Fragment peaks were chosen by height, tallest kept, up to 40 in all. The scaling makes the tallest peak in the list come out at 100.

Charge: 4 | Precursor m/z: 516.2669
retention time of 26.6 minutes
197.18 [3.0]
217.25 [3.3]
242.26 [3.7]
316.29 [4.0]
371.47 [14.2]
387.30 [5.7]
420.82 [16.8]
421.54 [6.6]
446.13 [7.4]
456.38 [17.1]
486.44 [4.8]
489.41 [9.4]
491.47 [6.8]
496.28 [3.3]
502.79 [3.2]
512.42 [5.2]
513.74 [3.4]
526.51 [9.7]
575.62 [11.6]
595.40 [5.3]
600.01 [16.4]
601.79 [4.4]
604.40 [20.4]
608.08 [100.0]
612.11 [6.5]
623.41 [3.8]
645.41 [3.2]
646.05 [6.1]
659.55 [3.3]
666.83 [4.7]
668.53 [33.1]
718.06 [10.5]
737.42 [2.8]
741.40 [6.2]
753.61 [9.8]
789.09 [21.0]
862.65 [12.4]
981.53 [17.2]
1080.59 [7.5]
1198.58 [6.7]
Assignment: KLPFAAVHGDADVHDGGVTR
Certainty: confident
Explained intensity: 75%; Cleavages seen: 12 of 19; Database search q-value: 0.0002; Order not shown by the fragments: K1-L2, G9-D10, A11-D12, G16-R20
Labelled peaks: 242.26 (b2); 371.47 (y7++); 420.82 (y8++); 446.13 (y13+++); 486.44 (b4); 489.41 (y5); 502.79 (y15+++); 513.74 (y10++); 526.51 (y16+++); 575.62 (y17+++); 600.01 (y12++); 604.40 (y6); 608.08 (y18+++); 612.11 (b12++); 659.55 (y13-H2O++); 668.53 (y13++); 718.06 (y14++); 741.40 (y7); 753.61 (y15++); 789.09 (y16++); 862.65 (y17++); 1198.58 (y12)

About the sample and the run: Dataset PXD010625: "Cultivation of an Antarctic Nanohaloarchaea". The sample: run type: fraction series; organism: Candidatus Nanohaloarchaeum antarcticus with Halorubrum lacusprofundi (enrichment co-culture); material: cells (whole cell protein extract); extract: SDS-PAGE gel slice, in-gel trypsin digest; fraction: gel slice 52-95 kDa. Protease for the digest: trypsin. The measurements were made on Orbitrap Fusion Lumos. Fragments were measured at unit resolution, so match them within 0.5 m/z.